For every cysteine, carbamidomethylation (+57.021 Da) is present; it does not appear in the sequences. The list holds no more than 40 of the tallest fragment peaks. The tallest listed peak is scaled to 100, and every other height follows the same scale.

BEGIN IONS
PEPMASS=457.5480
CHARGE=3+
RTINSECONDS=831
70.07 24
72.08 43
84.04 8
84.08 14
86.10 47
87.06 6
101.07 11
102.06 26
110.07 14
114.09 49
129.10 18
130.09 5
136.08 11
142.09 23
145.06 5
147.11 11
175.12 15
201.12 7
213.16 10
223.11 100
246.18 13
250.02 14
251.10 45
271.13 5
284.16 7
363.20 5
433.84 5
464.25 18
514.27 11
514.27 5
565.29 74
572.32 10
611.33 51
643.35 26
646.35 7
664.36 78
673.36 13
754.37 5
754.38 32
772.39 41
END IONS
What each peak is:
175.12	y1 +R
145.06	b2 +SG
84.04	Imm-E-18
86.10	Imm-L/I
101.07	Imm-Q
102.06	Imm-E
110.07	Imm-H
Top hit: SGQAETLADHEGR, probability 60%

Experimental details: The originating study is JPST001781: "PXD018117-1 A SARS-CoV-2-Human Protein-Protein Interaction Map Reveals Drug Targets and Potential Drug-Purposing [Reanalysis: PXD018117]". Protease used: trypsin. The instrument was Q Exactive Plus.